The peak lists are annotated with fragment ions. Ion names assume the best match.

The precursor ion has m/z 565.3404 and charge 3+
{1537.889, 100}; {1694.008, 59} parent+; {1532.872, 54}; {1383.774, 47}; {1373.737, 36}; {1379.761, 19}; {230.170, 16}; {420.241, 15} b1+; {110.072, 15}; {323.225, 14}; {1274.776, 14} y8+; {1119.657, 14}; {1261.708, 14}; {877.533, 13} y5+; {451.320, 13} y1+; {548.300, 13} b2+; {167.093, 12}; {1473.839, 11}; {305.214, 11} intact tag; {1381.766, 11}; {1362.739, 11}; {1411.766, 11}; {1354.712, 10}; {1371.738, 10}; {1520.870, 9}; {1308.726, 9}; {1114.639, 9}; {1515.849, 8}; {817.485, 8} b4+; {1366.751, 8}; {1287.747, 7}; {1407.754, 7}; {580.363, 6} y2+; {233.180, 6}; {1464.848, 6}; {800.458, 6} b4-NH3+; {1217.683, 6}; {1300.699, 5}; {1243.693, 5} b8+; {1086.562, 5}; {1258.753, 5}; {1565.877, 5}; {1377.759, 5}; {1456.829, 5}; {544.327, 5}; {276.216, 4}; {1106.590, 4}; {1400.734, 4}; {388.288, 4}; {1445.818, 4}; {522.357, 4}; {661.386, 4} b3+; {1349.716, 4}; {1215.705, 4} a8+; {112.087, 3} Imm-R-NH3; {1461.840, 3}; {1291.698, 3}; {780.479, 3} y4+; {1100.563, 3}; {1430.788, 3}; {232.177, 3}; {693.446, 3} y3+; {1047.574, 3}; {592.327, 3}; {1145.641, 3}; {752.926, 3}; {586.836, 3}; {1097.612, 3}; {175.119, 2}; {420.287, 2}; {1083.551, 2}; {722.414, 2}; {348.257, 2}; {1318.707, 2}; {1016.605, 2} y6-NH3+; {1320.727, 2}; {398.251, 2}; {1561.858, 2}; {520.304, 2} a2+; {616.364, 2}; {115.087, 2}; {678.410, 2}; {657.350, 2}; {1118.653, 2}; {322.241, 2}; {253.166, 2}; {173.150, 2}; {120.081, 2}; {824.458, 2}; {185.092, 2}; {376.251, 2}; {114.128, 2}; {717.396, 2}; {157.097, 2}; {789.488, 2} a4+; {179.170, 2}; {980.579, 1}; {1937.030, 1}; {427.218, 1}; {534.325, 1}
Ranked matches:
  [+304.2071]-DQIRPSLEK[+304.2071] (prob. 90%)
Elemental formula: C62[13C]14H130N16[15N]4O22
Calculated monoisotopic mass: 1693.0020 Da
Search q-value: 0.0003
Protein's organism: Python bivittatus

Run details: The sample comes from Python bivittatus. Recorded for this sample: material: heart ventricle tissue; mixed: pooled feeding timepoints (TMT multiplex). Digestion enzyme: trypsin. Source instrument: Q Exactive HF-X. The software merged each recognised isotope cluster into one peak at charge 1.